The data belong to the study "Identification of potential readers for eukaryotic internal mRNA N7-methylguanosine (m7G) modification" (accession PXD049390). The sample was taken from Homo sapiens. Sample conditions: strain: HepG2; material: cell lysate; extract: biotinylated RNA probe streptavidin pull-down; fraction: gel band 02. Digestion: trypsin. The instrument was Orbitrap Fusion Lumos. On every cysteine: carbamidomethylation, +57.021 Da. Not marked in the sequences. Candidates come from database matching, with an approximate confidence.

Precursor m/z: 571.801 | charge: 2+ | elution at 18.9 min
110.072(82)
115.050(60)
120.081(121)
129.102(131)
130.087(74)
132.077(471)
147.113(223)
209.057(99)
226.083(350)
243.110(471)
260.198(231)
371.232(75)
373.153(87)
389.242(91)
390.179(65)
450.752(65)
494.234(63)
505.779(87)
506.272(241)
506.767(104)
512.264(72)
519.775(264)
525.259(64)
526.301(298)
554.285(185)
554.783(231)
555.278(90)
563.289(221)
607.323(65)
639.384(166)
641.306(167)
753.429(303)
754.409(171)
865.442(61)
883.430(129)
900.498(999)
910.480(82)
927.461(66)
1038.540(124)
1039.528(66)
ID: NQFNLHELK
How sure: 99%
Not ruled out: n/a
Mods: none | Chemical formula: C51H79N15O15 | Monoisotopic mass: 1141.5880 Da | Explained intensity: 64% | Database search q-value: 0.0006 | From protein: Glypican-3 (GPC3, P51654) | Position in protein: 443-451 | Species: Homo sapiens
Fragment annotation: 900.50 y7, 243.11 b2, 226.08 b2-NH3, 753.43 y6, 526.30 y4, 506.27 y8-NH3++, 260.20 y2, 147.11 y1, 563.29 precursor-NH3++, 639.38 y5, 129.10 y1-H2O, 120.08 F immonium, 389.24 y3, 505.78 y8-H2O++, 373.15 b3-NH3, 110.07 H immonium, 371.23 y3-H2O, 130.09 y1-NH3, 512.26 int. FNLH, 390.18 b3, 450.75 y7++, 494.23 int. NLHE